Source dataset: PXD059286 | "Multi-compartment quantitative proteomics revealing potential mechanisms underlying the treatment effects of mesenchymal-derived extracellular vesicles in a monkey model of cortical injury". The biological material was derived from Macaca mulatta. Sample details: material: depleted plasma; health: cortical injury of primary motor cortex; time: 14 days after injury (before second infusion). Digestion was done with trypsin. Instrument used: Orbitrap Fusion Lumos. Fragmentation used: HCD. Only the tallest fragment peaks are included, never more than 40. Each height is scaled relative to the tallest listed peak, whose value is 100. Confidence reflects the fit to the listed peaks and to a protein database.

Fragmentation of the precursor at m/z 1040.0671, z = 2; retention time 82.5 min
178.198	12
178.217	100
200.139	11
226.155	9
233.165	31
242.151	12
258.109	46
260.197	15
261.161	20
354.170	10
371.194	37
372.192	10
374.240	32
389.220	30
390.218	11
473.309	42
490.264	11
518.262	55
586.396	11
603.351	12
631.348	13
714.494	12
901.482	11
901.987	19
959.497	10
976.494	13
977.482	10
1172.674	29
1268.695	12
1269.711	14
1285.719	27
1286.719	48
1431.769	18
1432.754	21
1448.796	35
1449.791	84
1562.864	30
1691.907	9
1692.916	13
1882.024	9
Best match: FLQEIYNTNNQKIVNLK, 0.99
PTMs: none
Molecular formula: C94H151N25O28
Error: +1.7 ppm
Explained intensity: 46%
Bonds covered: 10 of 16
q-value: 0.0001
Fragment ions: a2 = 233.165 | y2 = 260.197 | b2 = 261.161 | LQE internal = 371.194 | b3-17 = 372.192 | y3 = 374.240 | b3 = 389.220 | y4 = 473.309 | b4 = 518.262 | y5 = 586.396 | a5 = 603.351 | b5 = 631.348 | y6 = 714.494 | b15-18^2 = 901.482 | b15-18^2 M+1 = 901.987 | y11-17 = 1268.695 | y11 = 1285.719 | y12-17 = 1431.769 | y12 = 1448.796